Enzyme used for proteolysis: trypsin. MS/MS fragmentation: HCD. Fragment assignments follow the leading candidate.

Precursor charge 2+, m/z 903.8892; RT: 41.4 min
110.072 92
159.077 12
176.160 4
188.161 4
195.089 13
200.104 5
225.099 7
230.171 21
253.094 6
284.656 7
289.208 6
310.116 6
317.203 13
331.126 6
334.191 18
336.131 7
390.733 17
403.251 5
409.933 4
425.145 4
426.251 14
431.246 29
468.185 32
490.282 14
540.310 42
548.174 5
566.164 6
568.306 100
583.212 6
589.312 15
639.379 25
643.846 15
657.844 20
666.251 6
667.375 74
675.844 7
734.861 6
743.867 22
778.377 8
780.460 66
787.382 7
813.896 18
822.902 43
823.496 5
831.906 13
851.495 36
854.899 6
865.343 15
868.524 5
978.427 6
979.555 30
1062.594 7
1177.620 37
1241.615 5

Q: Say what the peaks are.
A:
- imm H, 110.07
- y2-H3PO4, 159.08
- HG internal, 195.09
- AQ internal, 200.10
- DH-CO internal, 225.10
- tag ion, 230.17
- DH internal, 253.09
- a1, 289.21
- DHG internal, 310.12
- b1, 317.20
- y4-H3PO4, 331.13
- a2, 403.25
- DHGD internal, 425.15
- b2, 431.25
- y5-H3PO4, 468.19
- b7^2+, 490.28
- a3, 540.31
- y5, 566.16
- b3, 568.31
- y6-H3PO4, 583.21
- a4, 639.38
- b4, 667.38
- b5, 780.46
- a6, 823.50
- b6, 851.50
- parent-H3PO4^2+, 854.90
- b7, 979.56
- b8-CH4SO, 1062.59
- b9-CH4SO, 1177.62
- b9, 1241.62

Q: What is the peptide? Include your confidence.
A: [TMT6plex]-SNHVLAQM[Oxidation]DHGDS[Phospho]A
Conf.: high, 99%
Other contenders: none in contention